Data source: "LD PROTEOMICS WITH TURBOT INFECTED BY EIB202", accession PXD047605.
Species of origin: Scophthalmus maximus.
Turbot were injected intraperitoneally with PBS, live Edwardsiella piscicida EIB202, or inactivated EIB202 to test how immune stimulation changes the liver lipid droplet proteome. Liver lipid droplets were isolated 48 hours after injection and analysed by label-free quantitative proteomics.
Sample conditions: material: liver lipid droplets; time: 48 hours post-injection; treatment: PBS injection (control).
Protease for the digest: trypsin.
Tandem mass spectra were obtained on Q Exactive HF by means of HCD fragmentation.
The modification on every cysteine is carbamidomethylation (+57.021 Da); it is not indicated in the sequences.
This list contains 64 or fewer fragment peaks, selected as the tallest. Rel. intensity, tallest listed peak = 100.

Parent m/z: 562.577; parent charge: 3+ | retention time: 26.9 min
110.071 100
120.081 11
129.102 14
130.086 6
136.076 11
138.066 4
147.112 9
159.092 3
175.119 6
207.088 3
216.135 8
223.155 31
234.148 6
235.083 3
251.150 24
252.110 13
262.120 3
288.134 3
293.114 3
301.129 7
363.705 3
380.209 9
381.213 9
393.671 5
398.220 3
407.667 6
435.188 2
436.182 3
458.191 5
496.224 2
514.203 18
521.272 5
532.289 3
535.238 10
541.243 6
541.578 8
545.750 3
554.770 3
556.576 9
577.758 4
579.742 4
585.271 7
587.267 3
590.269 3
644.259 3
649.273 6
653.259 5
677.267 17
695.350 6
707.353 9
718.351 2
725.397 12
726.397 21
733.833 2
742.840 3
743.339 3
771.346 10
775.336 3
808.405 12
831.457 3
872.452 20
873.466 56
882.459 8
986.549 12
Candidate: HNFDYHTWGM[Oxidation]FSK
P(correct): 99%
Not ruled out: none close
Chemical formula: C78H100N20O21S
Explained intensity: 54%
Bond coverage: 10 of 12
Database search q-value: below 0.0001
Labelled peaks:
110.071 100 immonium H
120.081 11 immonium F
129.102 14 y1-H2O
130.086 6 y1-NH3
136.076 11 immonium Y
138.066 4 unassigned
147.112 9 y1
159.092 3 immonium W
175.119 6 unassigned
207.088 3 unassigned
216.135 8 y2-H2O
223.155 31 unassigned
234.148 6 y2
235.083 3 b2-NH3
251.150 24 unassigned
252.110 13 b2
262.120 3 internal NF
288.134 3 internal TW
293.114 3 unassigned
301.129 7 internal YH
363.705 3 unassigned
380.209 9 unassigned
381.213 9 y3
393.671 5 unassigned
398.220 3 unassigned
407.667 6 b6^2
435.188 2 unassigned
436.182 3 unassigned
458.191 5 b7^2
496.224 2 y8-H2O^2
514.203 18 b4
521.272 5 y5-CH4SO
532.289 3 unassigned
535.238 10 unassigned
541.243 6 parent-CH4SO^3
541.578 8 parent-CH4SO^3+i
545.750 3 unassigned
554.770 3 unassigned
556.576 9 parent-H2O^3
577.758 4 y9-H2O^2
579.742 4 b9^2
585.271 7 y5
587.267 3 unassigned
590.269 3 unassigned
644.259 3 b10-H2O^2
649.273 6 a5
653.259 5 b10^2
677.267 17 b5
695.350 6 unassigned
707.353 9 y6-CH4SO
718.351 2 unassigned
725.397 12 unassigned
726.397 21 unassigned
733.833 2 unassigned
742.840 3 unassigned
743.339 3 unassigned
771.346 10 y6
775.336 3 unassigned
808.405 12 unassigned
831.457 3 unassigned
872.452 20 unassigned
873.466 56 unassigned
882.459 8 unassigned
986.549 12 unassigned